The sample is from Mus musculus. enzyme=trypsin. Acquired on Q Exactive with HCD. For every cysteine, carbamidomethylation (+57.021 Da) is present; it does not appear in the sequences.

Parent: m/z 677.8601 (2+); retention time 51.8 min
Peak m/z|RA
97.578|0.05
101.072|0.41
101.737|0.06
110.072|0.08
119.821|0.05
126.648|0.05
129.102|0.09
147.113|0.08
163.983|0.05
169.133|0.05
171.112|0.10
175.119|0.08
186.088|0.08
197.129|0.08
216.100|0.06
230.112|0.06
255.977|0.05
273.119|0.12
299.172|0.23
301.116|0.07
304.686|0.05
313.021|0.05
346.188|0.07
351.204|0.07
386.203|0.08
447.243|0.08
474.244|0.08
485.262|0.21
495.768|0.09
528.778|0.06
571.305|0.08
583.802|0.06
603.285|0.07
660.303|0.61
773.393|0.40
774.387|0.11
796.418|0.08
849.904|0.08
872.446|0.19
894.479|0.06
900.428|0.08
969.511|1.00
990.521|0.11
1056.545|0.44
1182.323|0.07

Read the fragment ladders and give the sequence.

The neutral mass of the precursor (m/z 677.8601, 2+) is 1353.706 Da.

Take water plus a proton (19.018) as the start and read the y series from the C-terminus:
y1 175.119: +156.101 = R
y3 346.188: +171.069 = perhaps G + N (order unknown)
y4 474.244: +128.056 = Q
y5 603.285: +129.041 = E
y6 660.303: +57.018 = G
y7 773.393: +113.090 = L/I
y8 872.446: +99.053 = V
y9 969.511: +97.065 = P
y10 1056.545: +87.034 = S
MH+ - last y ion: 298.17 = a gap, left open

b ladder (N-terminus first), start = proton (1.007):
b2 171.112: +170.105 = perhaps A + V, or G + L/I (order unknown)
b3 299.172: +128.060 = Q
b4 386.203: +87.031 = S

Reading, N- to C-terminus: [gap 170.105]QSPVLGEQ[gap 171.069]R (unresolved stretches are given as masses). Mass does not tell L from I, so L stands for either.

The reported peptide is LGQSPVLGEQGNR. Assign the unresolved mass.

170.105 = LG (calculated 170.106)
171.069 = GN (calculated 171.064)
Peptide mass: 1353.700 Da (calculated).

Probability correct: 0.99
Interpreted peaks: 969.51 = y9, 660.30 = y6, 1056.55 = y10, 101.07 = immonium Q, 773.39 = y7, 299.17 = b3, 485.26 = y9++, 872.45 = y8, 273.12 = int. GQS, 171.11 = b2, 197.13 = int. PV, 474.24 = y4, 175.12 = y1, 186.09 = int. GQ, 386.20 = b4, 603.29 = y5, 346.19 = y3, 216.10 = int. QS, 528.78 = y10++, 583.80 = y11-H2O++, 169.13 = int. PV-CO